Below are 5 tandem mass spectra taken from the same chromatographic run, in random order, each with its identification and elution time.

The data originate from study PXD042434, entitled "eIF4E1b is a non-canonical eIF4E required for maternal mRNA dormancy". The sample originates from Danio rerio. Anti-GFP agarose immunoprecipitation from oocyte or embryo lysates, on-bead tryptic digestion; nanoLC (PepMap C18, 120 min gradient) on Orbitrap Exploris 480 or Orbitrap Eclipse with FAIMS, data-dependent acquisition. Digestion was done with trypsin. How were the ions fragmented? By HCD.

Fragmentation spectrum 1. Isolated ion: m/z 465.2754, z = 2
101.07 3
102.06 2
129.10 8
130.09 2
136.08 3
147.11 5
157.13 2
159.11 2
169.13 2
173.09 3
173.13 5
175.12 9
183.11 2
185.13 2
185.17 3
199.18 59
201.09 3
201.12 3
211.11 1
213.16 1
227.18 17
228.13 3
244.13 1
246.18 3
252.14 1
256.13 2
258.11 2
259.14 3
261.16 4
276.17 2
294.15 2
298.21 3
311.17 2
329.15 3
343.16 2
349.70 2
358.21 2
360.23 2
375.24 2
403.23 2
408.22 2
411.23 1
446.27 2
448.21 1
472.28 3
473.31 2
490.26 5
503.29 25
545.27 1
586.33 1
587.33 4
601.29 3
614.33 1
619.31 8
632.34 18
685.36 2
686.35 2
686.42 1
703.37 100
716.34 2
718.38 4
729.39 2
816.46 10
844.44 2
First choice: LIAEGAVTR
Conf.: 0.99
Identified fragments: [(703.37, "y(7)+"), (199.18, "a(2)+"), (503.29, "y(5)+"), (632.34, "y(6)+"), (227.18, "b(2)+"), (816.46, "y(8)+"), (175.12, "y(1)+"), (173.13, "VT-CO internal"), (201.12, "VT internal"), (228.13, "GAV internal"), (173.09, "AE-CO internal"), (259.14, "y(2)-NH3+"), (298.21, "b(3)+"), (201.09, "AE internal"), (329.15, "AEGA internal"), (185.13, "IA internal"), (446.27, "y(4)+"), (183.11, "VT-H2O internal"), (102.06, "immonium E"), (685.36, "y(7)-H2O+"), (375.24, "y(3)+"), (276.17, "y(2)+"), (686.35, "y(7)-NH3+"), (258.11, "AEG internal"), (157.13, "IA-CO internal"), (358.21, "y(3)-NH3+"), (614.33, "y(6)-H2O+")]
Retention time: 33.4 min

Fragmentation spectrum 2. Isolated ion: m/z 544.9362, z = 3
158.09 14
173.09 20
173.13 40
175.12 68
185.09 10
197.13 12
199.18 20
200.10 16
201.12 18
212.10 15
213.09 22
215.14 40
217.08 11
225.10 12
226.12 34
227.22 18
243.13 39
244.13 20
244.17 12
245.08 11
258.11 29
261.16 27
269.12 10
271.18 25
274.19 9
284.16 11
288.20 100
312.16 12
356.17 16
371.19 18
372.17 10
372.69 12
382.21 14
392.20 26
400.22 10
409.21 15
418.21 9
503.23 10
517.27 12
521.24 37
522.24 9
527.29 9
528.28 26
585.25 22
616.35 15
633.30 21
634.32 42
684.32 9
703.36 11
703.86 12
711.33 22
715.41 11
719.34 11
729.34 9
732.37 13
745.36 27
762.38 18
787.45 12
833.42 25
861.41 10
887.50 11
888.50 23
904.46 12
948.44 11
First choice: LEEAGGATAAQIEMNK
Conf.: 0.99
Identified fragments: [(634.32, "y(5)+"), (215.14, "a(2)+"), (243.13, "b(2)+"), (521.24, "y(4)+"), (258.11, "EAG internal"), (261.16, "y(2)+"), (745.36, "y(6)-NH3+"), (392.20, "y(3)+"), (833.42, "y(7)+"), (711.33, "b(8)-H2O+"), (244.13, "y(2)-NH3+"), (762.38, "y(6)+"), (371.19, "QIE internal"), (372.69, "y(6)-H2O++"), (904.46, "y(8)+"), (503.23, "y(4)-H2O+"), (372.17, "b(3)+"), (729.34, "b(8)+")]
Retention time: 52.0 min

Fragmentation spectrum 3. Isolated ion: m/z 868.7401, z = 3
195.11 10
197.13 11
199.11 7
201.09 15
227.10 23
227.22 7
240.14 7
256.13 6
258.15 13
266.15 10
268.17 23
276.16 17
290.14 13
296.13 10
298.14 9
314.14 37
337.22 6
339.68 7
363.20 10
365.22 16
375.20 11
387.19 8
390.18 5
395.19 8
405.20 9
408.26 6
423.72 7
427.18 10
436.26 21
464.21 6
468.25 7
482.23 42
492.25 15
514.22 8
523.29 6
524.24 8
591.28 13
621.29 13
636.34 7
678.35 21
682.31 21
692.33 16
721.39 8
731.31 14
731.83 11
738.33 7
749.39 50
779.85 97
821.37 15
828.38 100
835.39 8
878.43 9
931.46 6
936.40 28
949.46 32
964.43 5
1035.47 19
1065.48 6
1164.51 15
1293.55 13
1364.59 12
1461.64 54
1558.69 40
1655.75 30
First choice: AEPESPAPVAPPPAEEVDETWEEK
Conf.: 0.99
Identified fragments: [(828.38, "y(14)++"), (779.85, "y(13)++"), (1461.64, "y(12)+"), (482.23, "PESPA internal"), (1558.69, "y(13)+"), (314.14, "PES internal"), (949.46, "b(10)+"), (1655.75, "y(14)+"), (936.40, "y(7)+"), (227.10, "EP internal"), (268.17, "APV internal"), (436.26, "PAPVA internal"), (682.31, "b(7)+"), (1035.47, "y(8)+"), (276.16, "y(2)+"), (365.22, "PAPV internal"), (692.33, "y(5)+"), (1164.51, "y(9)+"), (821.37, "y(6)+"), (492.25, "PPPAE internal"), (201.09, "b(2)+"), (591.28, "y(4)+"), (258.15, "y(2)-H2O+"), (1293.55, "y(10)+"), (621.29, "PPPAEE internal"), (1364.59, "y(11)+"), (197.13, "PV internal"), (266.15, "PAP internal"), (195.11, "PP internal"), (427.18, "b(4)+"), (363.20, "APPP internal"), (296.13, "PES-H2O internal"), (878.43, "b(9)+"), (405.20, "y(3)+"), (298.14, "b(3)+"), (395.19, "PPAE internal"), (387.19, "y(3)-H2O+"), (524.24, "PPAEE internal"), (514.22, "b(5)+"), (199.11, "EP-CO internal"), (931.46, "b(10)-H2O+"), (256.13, "SPA internal")]
Retention time: 81.1 min

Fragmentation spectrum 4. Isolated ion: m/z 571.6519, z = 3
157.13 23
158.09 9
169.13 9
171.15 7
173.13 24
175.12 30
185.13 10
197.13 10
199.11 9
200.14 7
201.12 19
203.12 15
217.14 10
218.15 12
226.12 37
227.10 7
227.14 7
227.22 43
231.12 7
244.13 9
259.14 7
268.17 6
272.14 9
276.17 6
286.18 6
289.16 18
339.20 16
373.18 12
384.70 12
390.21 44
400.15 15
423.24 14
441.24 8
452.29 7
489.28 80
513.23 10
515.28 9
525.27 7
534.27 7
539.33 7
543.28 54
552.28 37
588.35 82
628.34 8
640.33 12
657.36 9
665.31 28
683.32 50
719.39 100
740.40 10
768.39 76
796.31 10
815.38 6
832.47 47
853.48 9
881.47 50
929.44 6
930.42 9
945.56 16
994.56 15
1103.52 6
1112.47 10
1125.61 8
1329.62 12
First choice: KDEGIPQILMVVTGGR
Conf.: 0.99
Identified fragments: [(719.39, "y(7)+"), (588.35, "y(6)+"), (489.28, "y(5)+"), (768.39, "b(7)+"), (543.28, "b(5)+"), (881.47, "b(8)+"), (832.47, "y(8)+"), (390.21, "y(4)+"), (226.12, "b(2)-H2O+"), (175.12, "y(1)+"), (173.13, "VT-CO internal"), (201.12, "VT internal"), (289.16, "y(3)+"), (945.56, "y(9)+"), (339.20, "IPQ internal"), (994.56, "b(9)+"), (203.12, "MV-CO internal"), (640.33, "b(6)+"), (384.70, "b(7)++"), (373.18, "y(4)-NH3+"), (740.40, "a(7)+"), (853.48, "a(8)+"), (158.09, "y(1)-NH3+"), (515.28, "a(5)+"), (272.14, "y(3)-NH3+"), (244.13, "b(2)+"), (441.24, "b(8)++"), (1125.61, "b(10)+"), (452.29, "IPQI internal"), (525.27, "b(5)-H2O+"), (231.12, "MV internal"), (227.10, "b(2)-NH3+"), (268.17, "GIP internal")]
Retention time: 100.6 min

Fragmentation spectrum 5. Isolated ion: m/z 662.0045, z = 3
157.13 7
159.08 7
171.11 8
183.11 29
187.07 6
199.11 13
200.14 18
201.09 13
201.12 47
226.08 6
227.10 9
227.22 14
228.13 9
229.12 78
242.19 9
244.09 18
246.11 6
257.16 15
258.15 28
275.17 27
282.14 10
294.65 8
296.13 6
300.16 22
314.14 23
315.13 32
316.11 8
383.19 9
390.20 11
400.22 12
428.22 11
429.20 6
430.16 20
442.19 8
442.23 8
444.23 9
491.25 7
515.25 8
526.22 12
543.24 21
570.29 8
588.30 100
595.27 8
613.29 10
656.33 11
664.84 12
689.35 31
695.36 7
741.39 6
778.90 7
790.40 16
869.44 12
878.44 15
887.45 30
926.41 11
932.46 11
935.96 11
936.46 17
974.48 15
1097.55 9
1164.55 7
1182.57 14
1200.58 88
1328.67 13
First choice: LDAENIKPESPTTPTDQK
Conf.: 0.99
Identified fragments: [(588.30, "y(5)+"), (1200.58, "y(11)+"), (229.12, "b(2)+"), (201.12, "a(2)+"), (315.13, "AEN internal"), (689.35, "y(6)+"), (887.45, "y(8)+"), (258.15, "y(2)-NH3+"), (275.17, "y(2)+"), (314.14, "PES internal"), (300.16, "b(3)+"), (543.24, "b(5)+"), (430.16, "DAEN internal"), (244.09, "EN internal"), (200.14, "NI-CO internal"), (936.46, "y(17)++ M+1"), (790.40, "y(7)+"), (257.16, "y(2)-H2O+"), (974.48, "y(9)+"), (878.44, "y(16)++"), (1182.57, "y(11)-H2O+"), (1328.67, "y(12)+"), (201.09, "AE internal"), (199.11, "PT internal"), (664.84, "y(12)++"), (869.44, "y(8)-H2O+"), (526.22, "b(5)-NH3+"), (428.22, "AENI internal"), (656.33, "b(6)+"), (390.20, "y(3)+"), (935.96, "y(17)++"), (613.29, "PESPTT internal"), (282.14, "b(3)-H2O+"), (228.13, "NI internal"), (242.19, "IK internal"), (227.10, "PE internal"), (444.23, "y(8)++"), (1097.55, "b(10)+"), (442.23, "KPES internal"), (171.11, "PT-CO internal"), (442.19, "PTDQ internal"), (570.29, "y(5)-H2O+"), (294.65, "y(5)++"), (316.11, "DAE internal"), (515.25, "a(5)+"), (491.25, "y(4)+"), (159.08, "DA-CO internal"), (226.08, "EN-H2O internal"), (429.20, "b(4)+"), (187.07, "DA internal"), (296.13, "PES-H2O internal")]
Retention time: 43.4 min